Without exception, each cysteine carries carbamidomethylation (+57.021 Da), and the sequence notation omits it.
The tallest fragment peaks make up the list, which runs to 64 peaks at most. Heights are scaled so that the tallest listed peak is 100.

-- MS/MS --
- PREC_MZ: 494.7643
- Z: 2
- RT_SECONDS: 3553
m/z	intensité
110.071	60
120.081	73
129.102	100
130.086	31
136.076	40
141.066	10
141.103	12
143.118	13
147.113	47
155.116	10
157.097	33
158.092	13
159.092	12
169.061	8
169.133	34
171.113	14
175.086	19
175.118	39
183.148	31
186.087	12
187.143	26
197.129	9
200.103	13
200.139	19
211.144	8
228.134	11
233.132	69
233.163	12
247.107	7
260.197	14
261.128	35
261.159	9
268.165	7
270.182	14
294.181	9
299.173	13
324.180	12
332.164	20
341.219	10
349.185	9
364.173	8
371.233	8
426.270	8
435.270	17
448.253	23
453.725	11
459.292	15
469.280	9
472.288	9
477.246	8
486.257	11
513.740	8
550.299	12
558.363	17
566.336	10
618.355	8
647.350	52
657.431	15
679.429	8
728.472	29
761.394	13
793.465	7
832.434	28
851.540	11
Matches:
- GVANPDFLR, probability 99%
Mods: none
Precursor mass error: +0.3 ppm
Share of listed intensity explained: 34%
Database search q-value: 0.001
Residues whose order the peaks leave open: G1-V2, F7-L8
Ion assignments: {"120.081": "imm. F", "129.102": "a2", "157.097": "b2", "158.092": "y1-NH3", "175.118": "y1", "200.139": "a3", "228.134": "b3", "324.180": "y5^2", "435.270": "y3", "486.257": "parent-NH3^2", "550.299": "y4", "647.350": "y5", "761.394": "y6", "832.434": "y7"}

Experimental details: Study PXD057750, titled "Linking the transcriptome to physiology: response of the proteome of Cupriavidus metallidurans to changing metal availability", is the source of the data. The sample was sourced from Cupriavidus metallidurans CH34. The sample: medium: Tris-buffered mineral salt medium with sodium gluconate. Digest: trypsin. The measurements used Orbitrap Exploris 480 as the mass spectrometer and HCD for fragmentation.